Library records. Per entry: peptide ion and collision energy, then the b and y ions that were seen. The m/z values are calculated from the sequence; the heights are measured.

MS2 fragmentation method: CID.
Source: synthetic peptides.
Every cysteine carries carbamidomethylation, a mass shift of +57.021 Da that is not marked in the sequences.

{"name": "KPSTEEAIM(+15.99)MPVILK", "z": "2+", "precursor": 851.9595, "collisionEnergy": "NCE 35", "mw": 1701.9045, "msms": [[1574.817, 203, "y14"], [1556.806, 269, "b14"], [1477.764, 344, "y13"], [1443.722, 334, "b13"], [1390.732, 177, "y12"], [1330.638, 232, "b12"], [1289.684, 213, "y11"], [1231.570, 37, "b11"], [1160.642, 253, "y10"], [1134.517, 430, "b10"], [1031.599, 348, "y9"], [1003.477, 236, "b9"], [960.562, 281, "y8"], [856.441, 120, "b8"], [787.912, 999, "y14²⁺"], [778.907, 572, "b14²⁺"], [743.357, 245, "b7"], [739.386, 78, "y13²⁺"], [722.365, 487, "b13²⁺"], [700.443, 409, "y6"], [695.870, 119, "y12²⁺"], [672.320, 212, "b6"], [665.823, 233, "b12²⁺"], [645.346, 88, "y11²⁺"], [616.289, 109, "b11²⁺"], [580.825, 58, "y10²⁺"], [569.402, 367, "y5"], [543.277, 199, "b5"], [516.303, 54, "y9²⁺"], [502.242, 70, "b9²⁺"], [472.349, 37, "y4"], [424.243, 39, "y7²⁺"], [414.235, 115, "b4"], [373.281, 211, "y3"], [372.182, 31, "b7²⁺"], [313.187, 47, "b3"], [260.197, 101, "y2"]]}

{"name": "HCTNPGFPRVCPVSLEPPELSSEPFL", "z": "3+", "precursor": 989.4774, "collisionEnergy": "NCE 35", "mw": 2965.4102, "msms": [[1899.941, 1, "y17"], [1851.863, 4, "b16"], [1800.872, 4, "y16"], [1722.820, 1, "b15"], [1640.842, 11, "y15"], [1609.736, 1, "b14"], [1543.789, 1, "y14"], [1522.704, 3, "b13"], [1444.721, 56, "y13"], [1423.636, 1, "b12"], [1418.165, 20, "b25²⁺"], [1415.183, 2, "y25²⁺"], [1357.689, 20, "y12"], [1326.583, 15, "b11"], [1244.604, 119, "y11"], [1179.096, 11, "y21²⁺"], [1150.585, 9, "y20²⁺"], [1115.562, 999, "y10"], [1088.009, 134, "b19²⁺"], [1028.525, 6, "y18²⁺"], [1023.488, 7, "b18²⁺"], [1018.509, 35, "y9"], [974.961, 35, "b17²⁺"], [911.383, 47, "b8"], [814.330, 48, "b7"], [805.372, 65, "b14²⁺"], [792.414, 53, "y7"], [761.856, 241, "b13²⁺"], [712.322, 12, "b12²⁺"], [679.330, 49, "y6"], [667.262, 13, "b6"], [663.795, 80, "b11²⁺"], [610.240, 6, "b5"], [592.298, 15, "y5"], [583.780, 19, "b10²⁺"], [534.246, 2, "b9²⁺"], [513.187, 18, "b4"], [505.266, 22, "y4"], [456.195, 5, "b8²⁺"], [399.145, 4, "b3"], [376.223, 233, "y3"], [334.134, 1, "b6²⁺"], [298.097, 5, "b2"], [279.170, 7, "y2"]]}

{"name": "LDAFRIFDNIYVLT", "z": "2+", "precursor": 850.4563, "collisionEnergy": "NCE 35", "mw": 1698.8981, "msms": [[1586.821, 1, "y13"], [1580.847, 2, "b13"], [1471.794, 2, "y12"], [1467.763, 151, "b12"], [1400.757, 4, "y11"], [1368.695, 90, "b11"], [1253.689, 9, "y10"], [1205.631, 153, "b10"], [1097.588, 21, "y9"], [1092.547, 78, "b9"], [984.504, 45, "y8"], [978.504, 63, "b8"], [863.477, 119, "b7"], [837.435, 45, "y7"], [793.914, 21, "y13²⁺"], [790.927, 805, "b13²⁺"], [736.401, 16, "y12²⁺"], [734.385, 999, "b12²⁺"], [722.408, 21, "y6"], [716.409, 92, "b6"], [684.851, 136, "b11²⁺"], [627.348, 5, "y10²⁺"], [608.365, 26, "y5"], [603.325, 64, "b5"], [603.319, 64, "b10²⁺"], [546.777, 7, "b9²⁺"], [495.281, 42, "y4"], [447.224, 4, "b4"], [432.242, 1, "b7²⁺"], [332.218, 17, "y3"], [300.155, 3, "b3"]]}

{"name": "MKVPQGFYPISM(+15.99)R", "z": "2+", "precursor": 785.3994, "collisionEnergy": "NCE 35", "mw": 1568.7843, "msms": [[1438.751, 1, "y12"], [1395.680, 54, "b12"], [1310.656, 104, "y11"], [1248.645, 6, "b11"], [1211.588, 999, "y10"], [1161.613, 37, "b10"], [1114.535, 31, "y9"], [1048.528, 13, "b9"], [986.476, 142, "y8"], [951.476, 126, "b8"], [929.455, 34, "y7"], [788.412, 8, "b7"], [698.344, 22, "b12²⁺"], [655.832, 297, "y11²⁺"], [641.344, 69, "b6"], [619.323, 252, "y5"], [606.298, 664, "y10²⁺"], [584.323, 70, "b5"], [581.310, 13, "b10²⁺"], [522.270, 47, "y4"], [493.742, 7, "y8²⁺"], [476.241, 17, "b8²⁺"], [465.231, 2, "y7²⁺"], [456.264, 37, "b4"], [409.186, 41, "y3"], [391.697, 11, "y6²⁺"], [359.211, 384, "b3"], [322.154, 22, "y2"], [321.176, 8, "b6²⁺"], [260.143, 132, "b2"]]}

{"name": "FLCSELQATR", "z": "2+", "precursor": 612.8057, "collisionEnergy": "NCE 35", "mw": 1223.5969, "msms": [[1077.536, 16, "y9"], [1050.492, 84, "b9"], [964.452, 975, "y8"], [949.445, 125, "b8"], [878.408, 147, "b7"], [804.421, 684, "y7"], [750.349, 157, "b6"], [717.389, 205, "y6"], [637.265, 122, "b5"], [588.346, 408, "y5"], [539.271, 119, "y9²⁺"], [508.222, 41, "b4"], [482.729, 999, "y8²⁺"], [475.262, 334, "y4"], [421.190, 317, "b3"], [359.198, 15, "y6²⁺"], [347.204, 284, "y3"], [294.677, 7, "y5²⁺"], [276.167, 131, "y2"], [261.160, 187, "b2"], [175.119, 21, "y1"]]}

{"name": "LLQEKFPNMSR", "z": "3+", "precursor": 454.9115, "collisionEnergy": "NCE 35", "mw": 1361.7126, "msms": [[1008.493, 1, "y8"], [970.536, 1, "b8"], [879.451, 3, "y7"], [759.440, 15, "b6"], [751.356, 10, "y6"], [625.322, 57, "y10²⁺"], [612.372, 12, "b5"], [604.287, 28, "y5"], [568.779, 999, "y9²⁺"], [551.292, 16, "b9²⁺"], [507.234, 10, "y4"], [504.750, 183, "y8²⁺"], [484.277, 8, "b4"], [440.229, 46, "y7²⁺"], [393.191, 18, "y3"], [376.181, 12, "y6²⁺"], [355.234, 31, "b3"], [306.689, 2, "b5²⁺"], [302.647, 44, "y5²⁺"], [262.151, 6, "y2"], [254.121, 1, "y4²⁺"], [227.175, 129, "b2"], [197.099, 2, "y3²⁺"], [175.119, 3, "y1"]]}

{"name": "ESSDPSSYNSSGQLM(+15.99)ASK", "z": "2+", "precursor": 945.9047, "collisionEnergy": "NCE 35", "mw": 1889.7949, "msms": [[1744.697, 24, "b17"], [1674.728, 1, "y16"], [1657.665, 19, "b16"], [1587.696, 26, "y15"], [1586.628, 29, "b15"], [1472.669, 151, "y14"], [1439.592, 46, "b14"], [1375.616, 36, "y13"], [1326.508, 29, "b13"], [1288.584, 173, "y12"], [1201.552, 220, "y11"], [1198.449, 4, "b12"], [1141.428, 53, "b11"], [1054.396, 36, "b10"], [1038.488, 391, "y10"], [967.364, 55, "b9"], [924.445, 293, "y9"], [881.383, 65, "y17²⁺"], [853.321, 141, "b8"], [837.413, 244, "y8"], [794.351, 103, "y15²⁺"], [750.381, 179, "y7"], [736.838, 999, "y14²⁺"], [693.360, 42, "y6"], [690.258, 31, "b7"], [688.312, 19, "y13²⁺"], [644.796, 13, "y12²⁺"], [603.226, 33, "b6"], [601.280, 6, "y11²⁺"], [565.301, 103, "y5"], [516.194, 5, "b5"], [452.217, 92, "y4"], [419.141, 26, "b4"], [305.182, 39, "y3"], [304.114, 4, "b3"]]}

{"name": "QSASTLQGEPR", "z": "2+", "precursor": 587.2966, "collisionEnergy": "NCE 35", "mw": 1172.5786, "msms": [[1045.527, 38, "y10"], [999.474, 20, "b10"], [958.495, 170, "y9"], [902.421, 212, "b9"], [887.458, 195, "y8"], [800.426, 218, "y7"], [773.379, 26, "b8"], [716.357, 92, "b7"], [699.378, 490, "y6"], [523.267, 97, "y10²⁺"], [479.751, 57, "y9²⁺"], [475.215, 21, "b5"], [458.236, 984, "y4"], [444.233, 106, "y8²⁺"], [401.214, 115, "y3"], [400.717, 22, "y7²⁺"], [374.167, 31, "b4"], [293.651, 4, "y5²⁺"], [287.135, 51, "b3"], [272.172, 999, "y2"], [216.098, 50, "b2"], [175.119, 41, "y1"]]}

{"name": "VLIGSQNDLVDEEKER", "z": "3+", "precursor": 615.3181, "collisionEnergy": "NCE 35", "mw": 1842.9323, "msms": [[1412.690, 1, "b13"], [1283.648, 1, "b12"], [1154.605, 1, "b11"], [1039.578, 2, "b10"], [1017.521, 1, "y8"], [940.510, 1, "b9"], [904.437, 1, "y7"], [872.939, 32, "y15²⁺"], [835.418, 1, "b15²⁺"], [827.426, 2, "b8"], [816.397, 999, "y14²⁺"], [805.369, 4, "y6"], [770.896, 3, "b14²⁺"], [759.855, 603, "y13²⁺"], [712.399, 1, "b7"], [690.342, 4, "y5"], [687.828, 27, "y11²⁺"], [598.356, 5, "b6"], [566.778, 4, "y9²⁺"], [561.299, 3, "y4"], [509.264, 8, "y8²⁺"], [470.297, 5, "b5"], [432.257, 2, "y3"], [403.188, 5, "y6²⁺"], [383.265, 8, "b4"], [345.674, 1, "y5²⁺"], [326.244, 33, "b3"], [304.162, 1, "y2"], [281.153, 16, "y4²⁺"], [216.632, 1, "y3²⁺"], [213.160, 90, "b2"], [175.119, 1, "y1"]]}

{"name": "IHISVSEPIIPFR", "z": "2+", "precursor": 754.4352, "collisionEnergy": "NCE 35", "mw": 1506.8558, "msms": [[1394.779, 1, "y12"], [1333.751, 28, "b12"], [1257.720, 775, "y11"], [1186.683, 5, "b11"], [1144.636, 779, "y10"], [1089.630, 812, "b10"], [1057.604, 212, "y9"], [976.546, 111, "b9"], [958.536, 999, "y8"], [871.504, 215, "y7"], [863.462, 12, "b8"], [766.409, 253, "b7"], [742.461, 605, "y6"], [697.893, 306, "y12²⁺"], [667.379, 5, "b12²⁺"], [645.408, 248, "y5"], [637.367, 103, "b6"], [629.364, 7, "y11²⁺"], [593.845, 1, "b11²⁺"], [572.822, 1, "y10²⁺"], [550.335, 262, "b5"], [545.319, 69, "b10²⁺"], [532.324, 353, "y4"], [529.306, 3, "y9²⁺"], [488.777, 1, "b9²⁺"], [451.266, 55, "b4"], [436.255, 26, "y7²⁺"], [432.235, 3, "b8²⁺"], [419.240, 699, "y3"], [371.734, 4, "y6²⁺"], [364.234, 336, "b3"], [322.187, 6, "y2"], [319.187, 2, "b6²⁺"], [251.150, 264, "b2"]]}